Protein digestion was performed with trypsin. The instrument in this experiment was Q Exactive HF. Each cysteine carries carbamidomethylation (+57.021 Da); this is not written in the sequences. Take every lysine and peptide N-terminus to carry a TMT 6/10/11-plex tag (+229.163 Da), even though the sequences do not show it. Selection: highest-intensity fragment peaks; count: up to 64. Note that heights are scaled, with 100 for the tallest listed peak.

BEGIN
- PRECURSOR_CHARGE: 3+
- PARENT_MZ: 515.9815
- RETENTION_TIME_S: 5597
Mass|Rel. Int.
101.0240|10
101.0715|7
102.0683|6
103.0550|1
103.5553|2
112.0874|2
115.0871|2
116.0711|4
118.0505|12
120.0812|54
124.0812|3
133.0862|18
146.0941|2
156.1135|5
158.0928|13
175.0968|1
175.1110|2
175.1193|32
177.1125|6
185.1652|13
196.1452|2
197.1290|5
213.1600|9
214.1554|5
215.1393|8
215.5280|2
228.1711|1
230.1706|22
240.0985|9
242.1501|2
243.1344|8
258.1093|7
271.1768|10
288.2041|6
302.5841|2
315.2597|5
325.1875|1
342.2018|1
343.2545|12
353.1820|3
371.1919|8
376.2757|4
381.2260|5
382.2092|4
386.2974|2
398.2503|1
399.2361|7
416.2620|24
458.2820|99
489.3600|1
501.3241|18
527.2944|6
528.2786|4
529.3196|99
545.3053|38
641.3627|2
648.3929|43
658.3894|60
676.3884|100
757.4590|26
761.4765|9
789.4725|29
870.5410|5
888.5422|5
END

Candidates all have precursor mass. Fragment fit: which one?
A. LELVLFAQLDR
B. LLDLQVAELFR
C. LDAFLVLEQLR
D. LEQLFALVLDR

Option: C; peptide: LDAFLVLEQLR. The matched b and y ions number 2 for A, 2 for B, 13 for C and 2 for D.

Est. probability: 99%
Labelled peaks: imm(Q) 101.0715, imm(R-NH3) 112.0874, imm(F) 120.0812, y1-NH3 158.0928, y1 175.1193, internal LV-CO 185.1652, internal LV 213.1600, internal QL-CO 214.1554, internal LE-CO 215.1393, cleaved tag 230.1706, internal EQ-H2O 240.0985, internal QL 242.1501, internal LE 243.1344, internal EQ 258.1093, y2-NH3 271.1768, y2 288.2041, a1 315.2597, internal VLE 342.2018, b1 343.2545, internal LEQ-H2O 353.1820, internal LEQ 371.1919, y3-H2O 398.2503, y3-NH3 399.2361, y3 416.2620, b2 458.2820, a3 501.3241, y4-H2O 527.2944, y4-NH3 528.2786, b3 529.3196, y4 545.3053, y5-NH3 641.3627, a4 648.3929, y5 658.3894, b4 676.3884, y6 757.4590, a5 761.4765, b5 789.4725, y7 870.5410, b6 888.5422